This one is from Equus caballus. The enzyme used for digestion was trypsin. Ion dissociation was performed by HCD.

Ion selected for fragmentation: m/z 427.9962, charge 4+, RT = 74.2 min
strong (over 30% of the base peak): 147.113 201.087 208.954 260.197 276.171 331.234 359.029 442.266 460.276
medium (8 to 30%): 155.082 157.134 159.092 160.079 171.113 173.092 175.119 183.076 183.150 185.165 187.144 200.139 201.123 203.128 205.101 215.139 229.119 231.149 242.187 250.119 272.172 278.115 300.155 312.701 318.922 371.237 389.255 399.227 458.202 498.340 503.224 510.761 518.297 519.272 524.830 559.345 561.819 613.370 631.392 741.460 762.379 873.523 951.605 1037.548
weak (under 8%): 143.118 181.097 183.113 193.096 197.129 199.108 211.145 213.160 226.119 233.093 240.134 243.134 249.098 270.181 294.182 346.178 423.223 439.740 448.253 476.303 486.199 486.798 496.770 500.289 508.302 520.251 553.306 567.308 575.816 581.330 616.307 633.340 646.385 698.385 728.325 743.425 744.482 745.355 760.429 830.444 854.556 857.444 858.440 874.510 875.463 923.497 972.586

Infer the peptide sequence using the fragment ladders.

Neutral mass 1707.956 Da (precursor m/z 427.9962, 4+).

y ladder, read from the C-terminal end, beginning with water plus a proton (19.018):
y1 147.113: +128.095 = K
y2 260.197: +113.084 = L/I
y3 331.234: +71.037 = A
y4 460.276: +129.042 = E
y5 559.345: +99.069 = V
The gap from the last y ion to the whole peptide (MH+) is 1149.62, which corresponds to a gap (residues unknown)

We read the b series from the N-terminus, starting from a proton (1.007):
b2 276.171: +275.164 = a gap that could be F + K
b3 389.255: +113.084 = L/I
b4 518.297: +129.042 = E
b6 760.429: +242.132 = a gap that could be E + L/I, or K + N
b7 923.497: +163.068 = Y
b8 1037.548: +114.051 = N

Across the two ladders, b 1037.548 to the complement of y 559.345: 113.08 = L/I

The steps fix (275.164 Da)LE(242.132 Da)YNLVEALK, where a mass stands for residues that they leave open. Each L may be isoleucine.

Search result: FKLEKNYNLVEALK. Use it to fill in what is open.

275.164: FK, 275.163 by calculation
242.132: KN, 242.138 by calculation
Whole peptide: calculated 1707.956 Da, measured 1707.956.

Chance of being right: 99%
Peaks accounted for:
- 147.113: y1
- 242.187: y2-H2O
- 260.197: y2
- 276.171: b2
- 300.155: internal-VEA
- 331.234: y3
- 389.255: b3
- 442.266: y4-H2O
- 460.276: y4
- 500.289: b4-H2O
- 510.761: b8-NH3(2+)
- 518.297: b4
- 519.272: b8(2+)
- 520.251: internal-KNYN
- 559.345: y5
- 567.308: b9-NH3(2+)
- 575.816: b9(2+)
- 760.429: b6
- 923.497: b7
- 1037.548: b8